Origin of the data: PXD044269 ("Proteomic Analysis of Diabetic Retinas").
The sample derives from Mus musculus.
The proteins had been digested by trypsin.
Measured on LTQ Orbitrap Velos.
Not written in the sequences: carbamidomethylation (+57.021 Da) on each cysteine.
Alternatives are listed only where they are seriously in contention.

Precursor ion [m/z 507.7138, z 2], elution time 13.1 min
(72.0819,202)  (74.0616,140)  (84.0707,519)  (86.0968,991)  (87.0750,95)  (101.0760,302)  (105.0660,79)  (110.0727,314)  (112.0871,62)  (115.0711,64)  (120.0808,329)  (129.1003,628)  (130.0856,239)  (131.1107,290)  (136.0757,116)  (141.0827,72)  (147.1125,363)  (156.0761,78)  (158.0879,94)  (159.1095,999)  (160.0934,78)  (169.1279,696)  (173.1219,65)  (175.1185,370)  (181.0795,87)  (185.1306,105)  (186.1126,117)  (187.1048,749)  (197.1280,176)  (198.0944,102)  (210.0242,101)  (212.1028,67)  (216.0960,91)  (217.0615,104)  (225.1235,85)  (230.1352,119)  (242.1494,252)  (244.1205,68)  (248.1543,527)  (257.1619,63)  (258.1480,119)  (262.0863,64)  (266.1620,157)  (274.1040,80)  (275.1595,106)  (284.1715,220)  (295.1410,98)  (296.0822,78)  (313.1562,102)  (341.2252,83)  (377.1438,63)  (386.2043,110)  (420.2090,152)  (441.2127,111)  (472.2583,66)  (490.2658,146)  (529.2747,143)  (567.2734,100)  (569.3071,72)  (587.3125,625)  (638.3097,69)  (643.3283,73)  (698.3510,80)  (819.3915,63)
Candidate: M[+15.9949]NDAFGDTK
Confidence in the match: 90%
Alternatives: none in contention
Mass error: +0.6 ppm | Intensity explained: 15% | Bonds covered: 5 of 8 | Source protein: Transcription intermediary factor 1-beta (Trim28, Q62318) | Position in protein: 796-804 | Taxon: Mus musculus | Measured neutral mass: 1013.413 Da
Ions assigned: 147.1125 is y1, 420.2090 is y4, 567.2734 is y5, 638.3097 is y6, 262.0863 is b2, 129.1003 is y1-18, 130.0856 is y1-17, 120.0808 is immonium F